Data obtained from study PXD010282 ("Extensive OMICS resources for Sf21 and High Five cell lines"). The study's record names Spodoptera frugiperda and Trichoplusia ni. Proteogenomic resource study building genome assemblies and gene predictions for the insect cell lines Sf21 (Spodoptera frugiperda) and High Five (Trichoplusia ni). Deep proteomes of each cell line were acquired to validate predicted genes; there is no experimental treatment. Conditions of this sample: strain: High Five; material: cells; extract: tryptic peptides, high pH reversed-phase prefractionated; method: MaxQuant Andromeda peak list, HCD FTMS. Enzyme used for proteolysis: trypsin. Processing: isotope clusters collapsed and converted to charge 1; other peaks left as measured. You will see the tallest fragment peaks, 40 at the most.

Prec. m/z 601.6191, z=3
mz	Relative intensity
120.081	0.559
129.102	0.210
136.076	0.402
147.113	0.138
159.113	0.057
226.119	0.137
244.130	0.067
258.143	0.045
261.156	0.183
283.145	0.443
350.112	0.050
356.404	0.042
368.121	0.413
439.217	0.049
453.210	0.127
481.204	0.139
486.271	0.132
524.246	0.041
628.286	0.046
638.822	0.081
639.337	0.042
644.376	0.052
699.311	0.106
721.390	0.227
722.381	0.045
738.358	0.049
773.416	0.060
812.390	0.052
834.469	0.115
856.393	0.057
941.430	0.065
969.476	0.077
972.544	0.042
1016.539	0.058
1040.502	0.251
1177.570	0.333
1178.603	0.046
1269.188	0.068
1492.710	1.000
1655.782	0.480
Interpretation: FYSEVHALEC[Carbamidomethyl]KYEK, 99%
Modifications: carbamidomethylation on C10
Explained intensity: 65%
Bonds covered: 9 of 13
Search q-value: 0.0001
Precursor neutral mass: 1801.835 Da
Fragment assignments: 120.081: immonium F; 129.102: y1-H2O; 136.076: immonium Y; 147.113: y1; 258.143: y2-H2O; 283.145: a2; 439.217: y3; 453.210: int SEVH; 638.822: y10 2+; 738.358: y12-NH3 2+; 856.393: y6; 969.476: y7; 1040.502: y8; 1177.570: y9; 1492.710: y12; 1655.782: y13